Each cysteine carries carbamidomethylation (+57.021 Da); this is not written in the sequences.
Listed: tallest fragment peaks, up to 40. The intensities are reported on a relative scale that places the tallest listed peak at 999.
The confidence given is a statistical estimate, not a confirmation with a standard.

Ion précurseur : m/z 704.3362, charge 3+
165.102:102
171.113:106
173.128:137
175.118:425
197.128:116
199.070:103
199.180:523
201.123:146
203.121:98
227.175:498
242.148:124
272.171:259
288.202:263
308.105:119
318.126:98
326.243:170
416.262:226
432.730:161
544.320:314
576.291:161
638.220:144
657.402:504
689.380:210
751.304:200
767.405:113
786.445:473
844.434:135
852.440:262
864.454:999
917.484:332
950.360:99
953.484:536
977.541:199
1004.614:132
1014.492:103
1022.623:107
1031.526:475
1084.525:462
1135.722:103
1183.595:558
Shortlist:
  FCESNIESLNMELQQLR | almost certain
Modifications: only the fixed ones
Calculated monoisotopic mass: 2109.9823 Da
Precursor mass error: +2.1 ppm
Bonds covered: 11 of 16
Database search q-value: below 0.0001
Protein: Dynamin-binding protein (DNMBP, Q6XZF7)
Protein's organism: Homo sapiens
Precursor neutral mass: 2109.987 Da
Peak identities: 657.402 -> y5, 1031.526 -> y8, 786.445 -> y6, 175.118 -> y1, 917.484 -> y7, 544.320 -> y4, 288.202 -> y2, 416.262 -> y3, 751.304 -> b6, 638.220 -> b5, 308.105 -> b2, 1014.492 -> y8-NH3, 950.360 -> b8-NH3
Probable co-eluting peptide: KPVIPVLSSTILPSTYQIR, charge 3, m/z 704.75; its peaks: 767.405 -> y6, 864.454 -> y7, 977.541 -> y8, 1022.623 -> b10

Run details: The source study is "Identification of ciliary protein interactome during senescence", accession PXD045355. The sample originates from Homo sapiens. The protease here was trypsin. Mass spectrometer used: Q Exactive.